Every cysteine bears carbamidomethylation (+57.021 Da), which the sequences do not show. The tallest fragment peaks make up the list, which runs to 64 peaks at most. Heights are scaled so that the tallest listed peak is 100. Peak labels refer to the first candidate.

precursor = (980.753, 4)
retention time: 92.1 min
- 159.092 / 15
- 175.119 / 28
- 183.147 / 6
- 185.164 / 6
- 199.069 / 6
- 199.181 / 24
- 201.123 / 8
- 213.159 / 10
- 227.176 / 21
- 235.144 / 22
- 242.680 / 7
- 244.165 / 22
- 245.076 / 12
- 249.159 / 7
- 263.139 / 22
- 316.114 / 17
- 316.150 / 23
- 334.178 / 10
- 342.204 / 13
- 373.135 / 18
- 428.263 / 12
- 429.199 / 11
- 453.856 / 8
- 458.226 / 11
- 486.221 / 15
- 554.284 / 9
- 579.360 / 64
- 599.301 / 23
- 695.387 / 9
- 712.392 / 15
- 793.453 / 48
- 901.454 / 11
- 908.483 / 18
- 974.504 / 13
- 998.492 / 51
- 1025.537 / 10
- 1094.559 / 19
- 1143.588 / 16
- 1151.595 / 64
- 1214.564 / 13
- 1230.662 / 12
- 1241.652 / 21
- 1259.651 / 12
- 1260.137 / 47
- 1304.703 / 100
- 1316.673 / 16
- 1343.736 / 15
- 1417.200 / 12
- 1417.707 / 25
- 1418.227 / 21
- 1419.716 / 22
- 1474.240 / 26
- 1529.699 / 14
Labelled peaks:
ion	m/z
y1	175.119
y4	579.360
y6	793.453
y7	908.483
y8	1094.559
y10	1304.703
y11	1419.716
y19++	1151.595
y24++	1417.200
b2	227.176
b3	342.204
b6	599.301
b7	712.392
b9	974.504
a2	199.181
internal VI-CO	185.164
internal IS	201.123
internal VI	213.159
internal YV-CO	235.144
internal DE	245.076
internal YV	263.139
internal DEA	316.114
internal ISD	316.150
internal GIY	334.178
internal DEAG	373.135
internal LDEA	429.199
imm. W	159.092
y24++ M+1	1417.707
Best hit: LLDEAGIYVISDLSEPSLSINRDDPLWDVDLYKR (90%)
Modifications: none
Cleavages seen: 14 of 33
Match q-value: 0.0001
From protein: 1,3-beta-glucanosyltransferase (MMYC01_206132, A0A175W1J3)
Observed mass: 3918.983 Da
Order not shown by the fragments: E4-G6, Y8-V9, S11-E15, P16-D23, P25-L26, V29-D30, L31-K33

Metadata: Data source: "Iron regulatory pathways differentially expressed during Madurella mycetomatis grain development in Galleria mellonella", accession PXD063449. This one is from Madurella mycetomatis. Experimental condition: strain: MM55; material: mycelia; treatment: iron limitation; time: 7 days; medium: iron-deplete yeast nitrogen base with glucose and glutamine, pH 6.5; extract: SDS lysate, FASP tryptic digest. The proteins were cleaved with trypsin. MS/MS on Q Exactive, fragmentation by HCD.